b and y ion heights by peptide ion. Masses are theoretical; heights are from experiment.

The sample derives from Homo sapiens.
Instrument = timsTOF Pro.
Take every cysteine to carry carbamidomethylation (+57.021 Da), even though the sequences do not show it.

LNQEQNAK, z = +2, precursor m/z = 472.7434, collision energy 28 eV
<p m="356.193" h="49"/> <b3>
<p m="460.251" h="60"/> <y4>
<p m="589.294" h="62"/> <y5>
<p m="613.294" h="49"/> <b5>
<p m="717.353" h="100"/> <y6>
<p m="727.337" h="54"/> <b6>
<p m="831.396" h="76"/> <y7>

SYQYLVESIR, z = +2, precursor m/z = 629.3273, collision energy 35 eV
<p m="251.103" h="84"/> <b2>
<p m="375.235" h="65"/> <y3>
<p m="379.161" h="62"/> <b3>
<p m="504.278" h="37"/> <y4>
<p m="542.225" h="25"/> <b4>
<p m="603.346" h="51"/> <y5>
<p m="655.309" h="18"/> <b5>
<p m="716.430" h="100"/> <y6>
<p m="879.493" h="37"/> <y7>
<p m="1007.552" h="47"/> <y8>

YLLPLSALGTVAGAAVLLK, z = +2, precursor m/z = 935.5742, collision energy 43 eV
<p m="260.197" h="62"/> <y2>
<p m="487.292" h="45"/> <b4>
<p m="600.376" h="87"/> <b5>
<p m="614.424" h="47"/> <y6>
<p m="671.445" h="34"/> <y7>
<p m="742.482" h="61"/> <y8>
<p m="758.445" h="32"/> <b7>
<p m="841.551" h="100"/> <y9>
<p m="871.529" h="42"/> <b8>
<p m="942.598" h="40"/> <y10>
<p m="999.620" h="30"/> <y11>
<p m="1112.704" h="13"/> <y12>
<p m="1270.773" h="30"/> <y14>
<p m="1480.910" h="31"/> <y16>

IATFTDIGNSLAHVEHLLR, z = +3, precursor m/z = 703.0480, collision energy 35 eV
<p m="286.176" h="36"/> <b3>
<p m="401.287" h="62"/> <y3>
<p m="452.262" h="75"/> <y7 2+>
<p m="538.346" h="37"/> <y4>
<p m="587.838" h="66"/> <y10 2+>
<p m="649.319" h="56"/> <b6>
<p m="667.389" h="24"/> <y5>
<p m="673.370" h="76"/> <y12 2+>
<p m="729.912" h="46"/> <y13 2+>
<p m="766.457" h="8"/> <y6>
<p m="787.426" h="52"/> <y14 2+>
<p m="837.950" h="40"/> <y15 2+>
<p m="903.516" h="25"/> <y7>
<p m="911.484" h="100"/> <y16 2+>
<p m="962.008" h="64"/> <y17 2+>
<p m="974.553" h="36"/> <y8>
<p m="997.526" h="51"/> <y18 2+>
<p m="1087.637" h="30"/> <y9>
<p m="1174.669" h="24"/> <y10>